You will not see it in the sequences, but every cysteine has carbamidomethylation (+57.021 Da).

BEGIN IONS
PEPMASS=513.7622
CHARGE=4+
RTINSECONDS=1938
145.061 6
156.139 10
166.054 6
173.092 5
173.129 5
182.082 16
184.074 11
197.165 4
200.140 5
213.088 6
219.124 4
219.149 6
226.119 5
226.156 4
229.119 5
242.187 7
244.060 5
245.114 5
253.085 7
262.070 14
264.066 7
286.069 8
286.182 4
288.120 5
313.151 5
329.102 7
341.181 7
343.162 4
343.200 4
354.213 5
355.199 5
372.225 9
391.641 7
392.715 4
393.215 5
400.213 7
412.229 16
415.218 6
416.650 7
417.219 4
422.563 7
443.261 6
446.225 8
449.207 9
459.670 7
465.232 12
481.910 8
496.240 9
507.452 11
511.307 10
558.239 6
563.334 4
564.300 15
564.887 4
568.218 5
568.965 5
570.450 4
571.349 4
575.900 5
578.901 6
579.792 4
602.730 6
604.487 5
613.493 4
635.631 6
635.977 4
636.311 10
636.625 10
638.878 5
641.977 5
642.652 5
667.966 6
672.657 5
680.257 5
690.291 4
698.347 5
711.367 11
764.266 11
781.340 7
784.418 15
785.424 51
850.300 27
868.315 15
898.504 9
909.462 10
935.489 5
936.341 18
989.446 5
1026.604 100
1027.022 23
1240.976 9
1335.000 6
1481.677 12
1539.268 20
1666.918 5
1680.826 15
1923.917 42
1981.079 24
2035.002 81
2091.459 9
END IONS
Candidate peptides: {"KKDAKSNYKMM[Oxidation]FVKSSGS": "50%", "KKDAKSNYKM[Oxidation]MFVKSSGS": "45%"}
These differ only in where the modification sits.
Protein's organism: Homo sapiens
Measured neutral mass: 2051.020 Da
What each peak is, assuming the first: 145.061 y2-H2O, 286.182 b5(2+), 354.213 b3-H2O, 355.199 b9(3+), 372.225 b3, 443.261 b4, 465.232 y5, 564.300 y6, 571.349 b5, 641.977 y17(3+), 711.367 y7, 935.489 b8, 989.446 y9, 1481.677 y13, 1680.826 y15, 1923.917 y17

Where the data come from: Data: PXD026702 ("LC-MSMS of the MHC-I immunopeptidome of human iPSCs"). The sample derives from Homo sapiens. Conditions of this sample: strain: Fibro-iPSC; material: cells; treatment: interferon gamma; dose: 40 ng/mL; time: 72 hours; extract: MHC class I immunoprecipitation (W6/32). Proteolytic digestion was not part of the sample preparation. Acquisition was done on Q Exactive HF.